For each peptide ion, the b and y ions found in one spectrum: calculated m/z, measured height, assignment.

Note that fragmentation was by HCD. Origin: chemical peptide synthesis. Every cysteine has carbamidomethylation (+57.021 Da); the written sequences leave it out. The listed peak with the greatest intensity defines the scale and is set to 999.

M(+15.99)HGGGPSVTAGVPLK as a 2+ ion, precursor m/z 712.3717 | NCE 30
[357.250,999] "y3", [1139.642,472] "y13", [285.102,411] "b2", [1067.494,257] "b12", [147.113,209] "y1"
[638.854,141] "y14^2", [1082.620,122] "y12", [342.123,116] "b3", [456.166,77] "b5", [968.578,77] "y10"
[685.424,76] "y7", [513.340,72] "y5", [260.197,71] "y2", [484.716,63] "b11^2", [399.145,52] "b4"
[739.319,50] "b8", [1025.599,47] "y11", [584.377,39] "y6", [456.318,37] "y4", [911.404,20] "b10"
[840.367,16] "b9"

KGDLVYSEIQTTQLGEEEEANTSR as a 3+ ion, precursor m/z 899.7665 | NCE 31
[1121.471,999] "y10", [892.441,357] "b8", [1234.555,336] "y11", [1005.525,321] "b9", [935.406,308] "y8"
[806.364,274] "y7", [548.279,249] "y5", [677.321,233] "y6", [513.303,205] "b5", [1133.584,187] "b10"
[1064.449,165] "y9", [477.242,164] "y4", [676.366,162] "b6", [617.819,113] "b11^2", [1362.613,102] "y12"
[788.914,98] "b14^2", [262.151,86] "y2", [363.199,85] "y3", [567.295,71] "b10^2", [763.398,71] "b7"
[175.119,64] "y1", [1335.679,56] "b12", [1564.708,40] "y14", [301.151,37] "b3", [503.266,30] "b9^2"
[414.235,27] "b4", [732.372,25] "b13^2", [446.724,21] "b8^2"

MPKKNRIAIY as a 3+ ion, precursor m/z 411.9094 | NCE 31
[182.081,999] "y1", [470.281,750] "b8^2", [551.840,474] "y9^2", [526.823,350] "b9^2", [877.525,219] "y7"
[503.314,146] "y8^2", [939.556,93] "b8", [749.430,80] "y6", [434.763,76] "b7^2", [295.165,72] "y2"
[378.221,67] "b6^2", [1005.620,40] "y8", [229.101,35] "b2", [357.195,28] "b3"

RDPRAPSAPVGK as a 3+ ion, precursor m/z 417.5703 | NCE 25
[490.288,999] "y10^2", [272.135,538] "b2", [524.288,70] "b10^2", [552.799,69] "b11^2", [204.134,62] "y2"
[426.228,40] "b8^2", [147.113,22] "y1", [400.255,17] "y4", [474.754,11] "b9^2", [525.289,9] "b4"
[726.414,5] "y8", [655.377,5] "y7", [263.148,5] "b4^2", [328.192,4] "y7^2", [303.203,3] "y3"
[298.667,2] "b5^2", [471.293,2] "y5", [390.709,2] "b7^2", [596.326,2] "b5", [558.325,2] "y6"
[441.761,1] "y9^2", [547.801,1] "y11^2", [363.711,1] "y8^2", [200.631,1] "y4^2"

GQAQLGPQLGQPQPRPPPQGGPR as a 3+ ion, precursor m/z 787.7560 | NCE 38
[932.500,999] "y18^2", [186.087,567] "b2", [903.990,494] "y17^2", [989.042,360] "y19^2", [734.892,351] "y14^2"
[805.432,320] "y8", [257.124,268] "b3", [642.352,218] "y12^2", [791.434,188] "y15^2", [175.119,95] "y1"
[924.497,83] "b18^2", [1088.590,80] "y21^2", [1053.072,69] "y20^2", [385.183,60] "b4", [855.463,54] "y16^2"
[706.381,51] "y13^2", [708.379,38] "y7", [529.796,36] "y10^2", [498.267,34] "b5", [386.215,33] "y4"
[272.172,32] "y2", [611.326,27] "y6", [403.219,24] "y8^2", [329.193,18] "y3", [1058.585,17] "y10"
[555.289,13] "b6"

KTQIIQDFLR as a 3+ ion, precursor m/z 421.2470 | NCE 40
[435.271,999] "y3", [175.119,857] "y1", [550.298,681] "y4", [678.357,601] "y5", [471.293,569] "b4"
[358.208,365] "b3", [288.203,350] "y2", [230.150,122] "b2", [584.377,94] "b5", [791.441,42] "y6"
[179.608,17] "b3^2", [218.139,11] "y3^2"

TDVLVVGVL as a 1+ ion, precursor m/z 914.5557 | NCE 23
[528.303,999] "b5", [684.393,993] "b7", [783.461,928] "b8", [627.371,629] "b6", [429.234,389] "b4"
[316.150,118] "b3", [486.329,88] "y5", [387.260,86] "y4", [288.192,11] "y3", [231.170,7] "y2"

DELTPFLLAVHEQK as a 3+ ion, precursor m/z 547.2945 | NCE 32
[591.338,999] "y10^2", [245.077,785] "b2", [824.462,391] "y7", [711.378,375] "y6", [937.547,311] "y8"
[641.861,302] "y11^2", [541.273,212] "y4", [640.341,158] "y5", [358.161,138] "b3", [1084.615,131] "y9"
[1181.668,110] "y10", [542.811,107] "y9^2", [459.209,86] "b4", [275.171,61] "y2", [404.214,59] "y3"
[698.403,53] "y12^2", [147.113,44] "y1", [412.735,39] "y7^2", [469.277,38] "y8^2", [271.140,14] "y4^2"
[356.193,14] "y6^2", [320.674,7] "y5^2"

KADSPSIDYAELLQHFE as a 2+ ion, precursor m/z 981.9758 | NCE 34
[432.188,999] "y3", [1177.537,346] "b11", [315.166,252] "b3", [402.198,209] "b4", [814.394,207] "b8"
[1290.621,206] "b12", [295.129,194] "y2", [699.367,180] "b7", [560.246,163] "y4", [673.330,140] "y5"
[834.915,135] "b15^2", [1048.495,123] "b10", [786.414,121] "y6", [589.272,107] "b11^2", [1149.557,102] "y9"
[1403.705,99] "b13", [1264.584,97] "y10", [977.457,86] "b9", [148.060,85] "y1", [586.283,82] "b6"
[200.139,80] "b2", [986.494,74] "y8", [915.457,62] "y7", [908.449,59] "b16^2", [489.232,59] "b9^2"
[524.751,56] "b10^2", [1531.764,55] "b14", [645.814,50] "b12^2", [1561.753,38] "y13"

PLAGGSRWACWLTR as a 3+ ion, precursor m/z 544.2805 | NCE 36
[710.849,999] "y12^2", [767.391,666] "y13^2", [175.119,314] "y1", [675.330,233] "y11^2", [211.144,200] "b2"
[992.477,110] "y7", [806.398,104] "y6", [735.361,84] "y5", [276.167,77] "y2", [575.330,36] "y4"
[282.181,31] "b3", [389.251,26] "y3"

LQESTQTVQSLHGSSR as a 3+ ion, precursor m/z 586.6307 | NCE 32
[543.263,999] "y5", [871.438,890] "y8", [242.150,828] "b2", [743.379,640] "y7", [406.204,532] "y4"
[758.871,486] "y14^2", [970.506,389] "y9", [536.281,374] "y10^2", [1071.554,365] "y10", [694.350,353] "y13^2"
[650.834,217] "y12^2", [656.347,174] "y6", [600.310,170] "y11^2", [436.223,162] "y8^2", [371.193,149] "b3"
[485.757,116] "y9^2", [349.183,112] "y3", [175.119,109] "y1", [272.135,81] "y5^2", [1199.613,79] "y11"
[372.193,77] "y7^2"

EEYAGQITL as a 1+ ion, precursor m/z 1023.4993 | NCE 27
[678.273,999] "b6", [791.357,535] "b7", [422.156,507] "b3", [493.193,334] "b4", [259.092,320] "b2"
[550.214,200] "b5", [233.150,126] "y2", [892.405,120] "b8", [346.234,111] "y3", [765.414,87] "y7"
[474.292,81] "y4", [602.351,59] "y6", [531.314,59] "y5", [132.102,5] "y1"

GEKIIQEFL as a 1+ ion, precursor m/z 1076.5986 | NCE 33
[428.250,999] "b4", [541.334,306] "b5", [315.166,292] "b3", [798.436,109] "b7", [669.393,89] "b6"
[279.170,65] "y2", [945.504,50] "b8", [187.071,39] "b2", [132.102,34] "y1", [890.535,30] "y7"
[536.271,29] "y4"